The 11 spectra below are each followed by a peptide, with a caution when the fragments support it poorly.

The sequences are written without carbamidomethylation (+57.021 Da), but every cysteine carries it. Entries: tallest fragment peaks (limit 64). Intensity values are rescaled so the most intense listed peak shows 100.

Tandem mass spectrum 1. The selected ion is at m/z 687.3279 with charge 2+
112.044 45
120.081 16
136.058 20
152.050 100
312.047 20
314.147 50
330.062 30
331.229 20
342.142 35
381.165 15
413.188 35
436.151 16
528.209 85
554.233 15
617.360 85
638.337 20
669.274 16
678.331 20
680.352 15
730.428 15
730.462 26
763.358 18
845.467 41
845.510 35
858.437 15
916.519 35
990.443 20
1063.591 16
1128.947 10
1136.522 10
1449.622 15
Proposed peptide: ET[Phospho]FADIGQTLAK
Match probability: 0.90
Precursor mass error: +10.0 ppm
Backbone bonds with an ion: 5 of 11
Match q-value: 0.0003
Measured neutral mass: 1372.641 Da
Fragment ions:
112.044 45 ?
120.081 16 Imm-F
136.058 20 ?
152.050 100 ?
312.047 20 ?
314.147 50 ?
330.062 30 ?
331.229 20 y3
342.142 35 ?
381.165 15 ?
413.188 35 ?
436.151 16 ?
528.209 85 ?
554.233 15 ?
617.360 85 y6
638.337 20 prec-H3PO4++
669.274 16 ?
678.331 20 ?
680.352 15 ?
730.428 15 ?
730.462 26 ?
763.358 18 ?
845.467 41 y8
845.510 35 ?
858.437 15 ?
916.519 35 y9
990.443 20 ?
1063.591 16 y10
1128.947 10 ?
1136.522 10 ?
1449.622 15 ?

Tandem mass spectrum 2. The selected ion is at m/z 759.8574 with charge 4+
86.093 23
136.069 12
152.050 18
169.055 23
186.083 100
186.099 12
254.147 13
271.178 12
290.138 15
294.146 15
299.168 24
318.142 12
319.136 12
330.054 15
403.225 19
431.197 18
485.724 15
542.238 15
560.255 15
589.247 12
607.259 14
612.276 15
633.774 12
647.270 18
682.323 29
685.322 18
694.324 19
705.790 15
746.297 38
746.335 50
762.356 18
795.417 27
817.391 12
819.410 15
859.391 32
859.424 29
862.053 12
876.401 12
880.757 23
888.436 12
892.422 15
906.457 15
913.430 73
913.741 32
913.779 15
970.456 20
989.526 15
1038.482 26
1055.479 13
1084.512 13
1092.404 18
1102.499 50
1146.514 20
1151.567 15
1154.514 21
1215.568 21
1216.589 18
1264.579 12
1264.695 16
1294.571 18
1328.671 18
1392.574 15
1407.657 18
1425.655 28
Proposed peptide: ANLPGY[Phospho]LGNCHSSGTVILDQLGEEHM[Oxidation]K
Match probability: 0.35
Could also be: ANLPGYLGNCHS[Phospho]SGTVILDQLGEEHM[Oxidation]K (confidence 0.25); ANLPGYLGNCHSS[Phospho]GTVILDQLGEEHM[Oxidation]K (confidence 0.25); ANLPGYLGNCHSSGT[Phospho]VILDQLGEEHM[Oxidation]K (confidence 0.10)
Measured neutral mass: 3035.400 Da
Fragment ions for the leading candidate:
86.093 23 ?
136.069 12 ?
152.050 18 ?
169.055 23 ?
186.083 100 ?
186.099 12 ?
254.147 13 ?
271.178 12 a3
290.138 15 ?
294.146 15 y2
299.168 24 b3
318.142 12 ?
319.136 12 ?
330.054 15 ?
403.225 19 ?
431.197 18 ?
485.724 15 y8-NH3++
542.238 15 y4-H2O
560.255 15 y4
589.247 12 ?
607.259 14 ?
612.276 15 ?
633.774 12 ?
647.270 18 ?
682.323 29 y6-CH4SO
685.322 18 ?
694.324 19 ?
705.790 15 ?
746.297 38 b14-NH3++
746.335 50 ?
762.356 18 ?
795.417 27 ?
817.391 12 ?
819.410 15 ?
859.391 32 y7
859.424 29 ?
862.053 12 y22+++
876.401 12 ?
880.757 23 ?
888.436 12 ?
892.422 15 ?
906.457 15 ?
913.430 73 ?
913.741 32 ?
913.779 15 ?
970.456 20 ?
989.526 15 ?
1038.482 26 ?
1055.479 13 ?
1084.512 13 ?
1092.404 18 ?
1102.499 50 y9
1146.514 20 ?
1151.567 15 ?
1154.514 21 ?
1215.568 21 y10
1216.589 18 ?
1264.579 12 ?
1264.695 16 ?
1294.571 18 b24-H2O++
1328.671 18 y11
1392.574 15 ?
1407.657 18 ?
1425.655 28 ?

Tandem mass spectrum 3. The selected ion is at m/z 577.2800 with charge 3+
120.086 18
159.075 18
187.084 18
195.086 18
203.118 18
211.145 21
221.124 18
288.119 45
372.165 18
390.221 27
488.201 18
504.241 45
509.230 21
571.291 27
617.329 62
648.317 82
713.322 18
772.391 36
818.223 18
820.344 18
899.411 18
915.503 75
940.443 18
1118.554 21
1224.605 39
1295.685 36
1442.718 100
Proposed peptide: GETFADGHGQLLNTNR
Match probability: 0.90
Precursor mass error: +0.1 ppm
Backbone bonds with an ion: 6 of 15
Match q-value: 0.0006
Measured neutral mass: 1728.818 Da
Fragment ions:
120.086 18 ?
159.075 18 a2
187.084 18 ?
195.086 18 ?
203.118 18 ?
211.145 21 ?
221.124 18 ?
288.119 45 b3
372.165 18 ?
390.221 27 ?
488.201 18 ?
504.241 45 ?
509.230 21 ?
571.291 27 ?
617.329 62 y5
648.317 82 y12++
713.322 18 ?
772.391 36 y14++
818.223 18 ?
820.344 18 ?
899.411 18 ?
915.503 75 y8
940.443 18 ?
1118.554 21 ?
1224.605 39 y11
1295.685 36 ?
1442.718 100 y13

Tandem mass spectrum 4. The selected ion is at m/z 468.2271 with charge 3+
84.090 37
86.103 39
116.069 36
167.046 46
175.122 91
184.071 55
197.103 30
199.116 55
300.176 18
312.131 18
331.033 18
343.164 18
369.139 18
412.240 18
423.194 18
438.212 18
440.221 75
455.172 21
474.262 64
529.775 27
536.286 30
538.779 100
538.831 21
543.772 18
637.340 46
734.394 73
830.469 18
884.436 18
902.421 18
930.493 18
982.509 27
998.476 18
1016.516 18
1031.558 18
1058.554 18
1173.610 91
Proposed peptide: NDPEGRPTVFDR
Match probability: 0.99
Precursor mass error: -3.0 ppm
Backbone bonds with an ion: 7 of 11
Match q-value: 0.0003
Measured neutral mass: 1401.659 Da
Fragment ions:
84.090 37 ?
86.103 39 ?
116.069 36 ?
167.046 46 ?
175.122 91 y1
184.071 55 ?
197.103 30 ?
199.116 55 ?
300.176 18 ?
312.131 18 ?
331.033 18 ?
343.164 18 ?
369.139 18 ?
412.240 18 ?
423.194 18 ?
438.212 18 ?
440.221 75 ?
455.172 21 ?
474.262 64 y8++
529.775 27 y9-H2O++
536.286 30 y4
538.779 100 y9++
538.831 21 ?
543.772 18 ?
637.340 46 y5
734.394 73 y6
830.469 18 ?
884.436 18 ?
902.421 18 ?
930.493 18 y8-NH3
982.509 27 ?
998.476 18 ?
1016.516 18 ?
1031.558 18 ?
1058.554 18 y9-H2O
1173.610 91 y10

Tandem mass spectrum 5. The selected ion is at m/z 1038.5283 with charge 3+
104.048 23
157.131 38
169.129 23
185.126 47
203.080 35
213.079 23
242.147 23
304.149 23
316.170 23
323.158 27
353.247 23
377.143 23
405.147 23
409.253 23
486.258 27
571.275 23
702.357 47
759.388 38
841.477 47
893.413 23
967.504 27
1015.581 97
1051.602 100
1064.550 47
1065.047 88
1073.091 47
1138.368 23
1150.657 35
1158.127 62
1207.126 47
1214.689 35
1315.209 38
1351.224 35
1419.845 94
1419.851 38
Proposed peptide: AIMASDLGLNPNSAGS[Phospho]DIRVPLPPLTEER
Match probability: 0.30
Could also be: AIMASDLGLNPNS[Phospho]AGSDIRVPLPPLTEER (confidence 0.25); anything else (confidence 0.45)
Measured neutral mass: 3112.563 Da
Fragment ions for the leading candidate:
104.048 23 ?
157.131 38 ?
169.129 23 ?
185.126 47 ?
203.080 35 ?
213.079 23 ?
242.147 23 ?
304.149 23 ?
316.170 23 b3
323.158 27 ?
353.247 23 ?
377.143 23 ?
405.147 23 int MASD
409.253 23 ?
486.258 27 ?
571.275 23 ?
702.357 47 b7
759.388 38 ?
841.477 47 ?
893.413 23 ?
967.504 27 ?
1015.581 97 ?
1051.602 100 ?
1064.550 47 ?
1065.047 88 ?
1073.091 47 ?
1138.368 23 ?
1150.657 35 y10
1158.127 62 ?
1207.126 47 ?
1214.689 35 ?
1315.209 38 ?
1351.224 35 ?
1419.845 94 y12
1419.851 38 ?

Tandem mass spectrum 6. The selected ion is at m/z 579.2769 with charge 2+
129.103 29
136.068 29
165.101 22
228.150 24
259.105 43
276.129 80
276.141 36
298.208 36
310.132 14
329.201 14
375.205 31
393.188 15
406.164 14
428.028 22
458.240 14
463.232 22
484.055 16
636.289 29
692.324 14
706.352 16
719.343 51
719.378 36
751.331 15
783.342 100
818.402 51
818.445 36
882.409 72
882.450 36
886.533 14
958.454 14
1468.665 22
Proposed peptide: FQVFGADAM[Oxidation]R
Match probability: 0.90
Precursor mass error: +4.9 ppm
Backbone bonds with an ion: 4 of 9
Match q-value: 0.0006
Measured neutral mass: 1156.539 Da
Fragment ions:
129.103 29 ?
136.068 29 ?
165.101 22 ?
228.150 24 ?
259.105 43 b2-NH3
276.129 80 ?
276.141 36 ?
298.208 36 ?
310.132 14 y6-NH3++
329.201 14 ?
375.205 31 b3
393.188 15 y3
406.164 14 ?
428.028 22 ?
458.240 14 ?
463.232 22 ?
484.055 16 ?
636.289 29 y6
692.324 14 ?
706.352 16 ?
719.343 51 y7-CH4SO
719.378 36 ?
751.331 15 ?
783.342 100 y7
818.402 51 ?
818.445 36 ?
882.409 72 y8
882.450 36 ?
886.533 14 ?
958.454 14 ?
1468.665 22 ?

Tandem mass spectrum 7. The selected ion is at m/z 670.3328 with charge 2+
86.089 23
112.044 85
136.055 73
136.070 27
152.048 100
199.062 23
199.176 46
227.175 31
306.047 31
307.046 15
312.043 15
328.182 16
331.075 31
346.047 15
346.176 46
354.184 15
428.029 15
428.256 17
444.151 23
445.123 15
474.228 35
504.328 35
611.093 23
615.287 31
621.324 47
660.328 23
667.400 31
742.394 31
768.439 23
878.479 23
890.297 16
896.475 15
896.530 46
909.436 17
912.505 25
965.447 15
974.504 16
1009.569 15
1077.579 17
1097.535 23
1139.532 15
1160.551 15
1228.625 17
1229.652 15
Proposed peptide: S[Phospho]YLQTYPFIK
Match probability: 0.75
Could also be: SY[Phospho]LQTYPFIK (confidence 0.15)
Measured neutral mass: 1338.651 Da
Fragment ions for the leading candidate:
86.089 23 ?
112.044 85 ?
136.055 73 ?
136.070 27 ?
152.048 100 ?
199.062 23 ?
199.176 46 ?
227.175 31 ?
306.047 31 ?
307.046 15 ?
312.043 15 ?
328.182 16 ?
331.075 31 b2
346.047 15 ?
346.176 46 b3-H3PO4
354.184 15 ?
428.029 15 ?
428.256 17 ?
444.151 23 b3
445.123 15 ?
474.228 35 b4-H3PO4
504.328 35 y4
611.093 23 ?
615.287 31 ?
621.324 47 prec-H3PO4++
660.328 23 ?
667.400 31 ?
742.394 31 ?
768.439 23 y6
878.479 23 y7-H2O
890.297 16 ?
896.475 15 y7
896.530 46 ?
909.436 17 ?
912.505 25 ?
965.447 15 ?
974.504 16 ?
1009.569 15 y8
1077.579 17 ?
1097.535 23 ?
1139.532 15 ?
1160.551 15 ?
1228.625 17 ?
1229.652 15 ?

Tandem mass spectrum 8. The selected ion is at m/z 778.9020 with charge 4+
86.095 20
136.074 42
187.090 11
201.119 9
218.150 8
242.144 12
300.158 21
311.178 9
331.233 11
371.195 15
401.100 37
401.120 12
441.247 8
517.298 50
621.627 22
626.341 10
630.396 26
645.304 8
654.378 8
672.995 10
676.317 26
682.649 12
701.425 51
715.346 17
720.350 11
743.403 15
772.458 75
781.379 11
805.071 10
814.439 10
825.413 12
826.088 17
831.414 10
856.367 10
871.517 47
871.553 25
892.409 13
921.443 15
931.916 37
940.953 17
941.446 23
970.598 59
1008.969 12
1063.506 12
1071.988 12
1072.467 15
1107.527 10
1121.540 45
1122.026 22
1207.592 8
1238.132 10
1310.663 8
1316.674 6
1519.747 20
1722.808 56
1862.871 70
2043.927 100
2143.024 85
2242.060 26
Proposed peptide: SDSRENLRHHFEVDASYVVVAALGELAK
Match probability: 0.90
Precursor mass error: +1.6 ppm
Backbone bonds with an ion: 10 of 27
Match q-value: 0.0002
Measured neutral mass: 3111.579 Da
Fragment ions:
86.095 20 Imm-L/I
136.074 42 Imm-Y
187.090 11 ?
201.119 9 ?
218.150 8 y2
242.144 12 ?
300.158 21 int LGE
311.178 9 ?
331.233 11 y3
371.195 15 int ALGE
401.100 37 ?
401.120 12 ?
441.247 8 ?
517.298 50 y5
621.627 22 ?
626.341 10 ?
630.396 26 ?
645.304 8 ?
654.378 8 ?
672.995 10 ?
676.317 26 ?
682.649 12 ?
701.425 51 y7
715.346 17 ?
720.350 11 ?
743.403 15 ?
772.458 75 y8
781.379 11 ?
805.071 10 ?
814.439 10 ?
825.413 12 ?
826.088 17 ?
831.414 10 ?
856.367 10 ?
871.517 47 y9
871.553 25 ?
892.409 13 ?
921.443 15 ?
931.916 37 b16-H2O++
940.953 17 b16++
941.446 23 b8-NH3
970.598 59 y10
1008.969 12 ?
1063.506 12 b18-NH3++
1071.988 12 b18++
1072.467 15 ?
1107.527 10 ?
1121.540 45 b19++
1122.026 22 ?
1207.592 8 ?
1238.132 10 ?
1310.663 8 ?
1316.674 6 ?
1519.747 20 ?
1722.808 56 b14
1862.871 70 b16-H2O
2043.927 100 b17
2143.024 85 b18
2242.060 26 b19

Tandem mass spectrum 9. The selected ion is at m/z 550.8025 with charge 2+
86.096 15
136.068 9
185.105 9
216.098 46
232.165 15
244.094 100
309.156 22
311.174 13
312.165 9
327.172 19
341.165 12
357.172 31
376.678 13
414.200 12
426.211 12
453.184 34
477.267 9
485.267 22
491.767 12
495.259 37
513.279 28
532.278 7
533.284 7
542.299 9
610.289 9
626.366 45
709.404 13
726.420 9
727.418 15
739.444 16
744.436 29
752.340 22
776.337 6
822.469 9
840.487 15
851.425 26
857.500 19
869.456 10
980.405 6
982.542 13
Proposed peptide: EGGLAIAVDQK
Match probability: 0.60
Could also be: anything else (confidence 0.40)
Measured neutral mass: 1099.590 Da
Fragment ions:
86.096 15 Imm-L/I
136.068 9 ?
185.105 9 ?
216.098 46 a3
232.165 15 ?
244.094 100 b3
309.156 22 ?
311.174 13 ?
312.165 9 ?
327.172 19 ?
341.165 12 ?
357.172 31 b4
376.678 13 ?
414.200 12 int AVDQ
426.211 12 ?
453.184 34 ?
477.267 9 y10-H2O++
485.267 22 ?
491.767 12 ?
495.259 37 ?
513.279 28 ?
532.278 7 ?
533.284 7 ?
542.299 9 y5-H2O
610.289 9 ?
626.366 45 ?
709.404 13 ?
726.420 9 y7-H2O
727.418 15 ?
739.444 16 ?
744.436 29 y7
752.340 22 ?
776.337 6 ?
822.469 9 ?
840.487 15 y8-NH3
851.425 26 ?
857.500 19 y8
869.456 10 ?
980.405 6 ?
982.542 13 ?

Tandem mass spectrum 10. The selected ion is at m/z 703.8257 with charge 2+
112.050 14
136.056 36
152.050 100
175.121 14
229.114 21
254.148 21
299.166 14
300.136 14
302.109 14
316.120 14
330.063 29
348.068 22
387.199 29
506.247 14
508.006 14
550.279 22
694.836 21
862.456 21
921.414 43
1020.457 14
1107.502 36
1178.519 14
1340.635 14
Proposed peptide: EVAWEQNYPDR
Match probability: 0.99
Precursor mass error: +7.5 ppm
Backbone bonds with an ion: 5 of 10
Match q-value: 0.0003
Measured neutral mass: 1405.637 Da
Fragment ions:
112.050 14 ?
136.056 36 ?
152.050 100 ?
175.121 14 y1
229.114 21 b2
254.148 21 ?
299.166 14 ?
300.136 14 ?
302.109 14 ?
316.120 14 ?
330.063 29 ?
348.068 22 ?
387.199 29 y3
506.247 14 ?
508.006 14 ?
550.279 22 ?
694.836 21 ?
862.456 21 ?
921.414 43 y7
1020.457 14 b8
1107.502 36 y8
1178.519 14 y9
1340.635 14 ?

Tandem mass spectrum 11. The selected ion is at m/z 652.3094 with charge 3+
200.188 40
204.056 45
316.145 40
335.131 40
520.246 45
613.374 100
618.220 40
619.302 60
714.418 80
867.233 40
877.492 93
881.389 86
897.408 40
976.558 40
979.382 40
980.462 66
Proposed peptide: T[Phospho]HNQGVFDVYTPDILR
Match probability: 0.90
Precursor mass error: +4.0 ppm
Backbone bonds with an ion: 5 of 15
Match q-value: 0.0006
Measured neutral mass: 1953.906 Da
Fragment ions:
200.188 40 ?
204.056 45 ?
316.145 40 ?
335.131 40 ?
520.246 45 ?
613.374 100 y5
618.220 40 b5
619.302 60 b6-H3PO4
714.418 80 y6
867.233 40 ?
877.492 93 y7
881.389 86 b8-H3PO4
897.408 40 ?
976.558 40 y8
979.382 40 b8
980.462 66 b9-H3PO4

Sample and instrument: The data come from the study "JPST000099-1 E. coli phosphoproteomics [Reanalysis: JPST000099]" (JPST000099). The specimen is from Escherichia coli. The digesting enzyme was trypsin. These spectra were measured on TripleTOF 5600.